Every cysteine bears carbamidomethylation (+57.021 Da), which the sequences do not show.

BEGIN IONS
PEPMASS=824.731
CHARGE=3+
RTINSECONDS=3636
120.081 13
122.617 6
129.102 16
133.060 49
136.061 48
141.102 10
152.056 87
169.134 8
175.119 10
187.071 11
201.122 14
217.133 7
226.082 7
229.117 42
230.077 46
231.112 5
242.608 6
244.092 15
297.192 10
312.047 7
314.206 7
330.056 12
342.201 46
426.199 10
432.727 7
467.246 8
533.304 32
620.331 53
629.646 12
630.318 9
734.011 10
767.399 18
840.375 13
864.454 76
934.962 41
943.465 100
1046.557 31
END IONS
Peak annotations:
| m/z | ion |
|---|---|
| 175.119 | y(1) +R |
| 533.304 | y(5) |
| 620.331 | y(6) +S |
| 767.399 | y(7) +F |
| 864.454 | y(8) +P |
| 432.727 | y(8)^2+ |
| 229.117 | b(2) +ID |
| 342.201 | b(3) +I |
| 467.246 | y(9)-H3PO4^2+ |
| 1046.557 | y(10)-H3PO4 |
| 943.465 | y(18)-H3PO4^2+ |
| 201.122 | a(2) |
| 314.206 | a(3) |
| 226.082 | internal EN-H2O |
| 244.092 | internal EN |
| 297.192 | internal PAK |
| 120.081 | Imm-F |
Candidate peptides: {"IDIFPAKQENGDLS(ph)PFSGTSLR": "90%"}
PTMs: phosphorylation on S14; Chemical formula: C106H167N28O38P; Intensity explained: 54%; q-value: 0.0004; Protein: Isoform 2 of 1-phosphatidylinositol 4,5-bisphosphate phosphodiesterase gamma-1 (PLCG1, P19174-2); Location: 1209-1230; Taxon: Homo sapiens; Measured neutral mass: 2471.171 Da

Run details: Organism: Homo sapiens. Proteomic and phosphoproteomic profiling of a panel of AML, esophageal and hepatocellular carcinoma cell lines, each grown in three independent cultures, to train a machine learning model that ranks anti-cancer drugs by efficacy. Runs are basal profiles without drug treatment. Sample conditions: material: cancer cell line. Enzyme used for proteolysis: trypsin. MS used: Q Exactive Plus.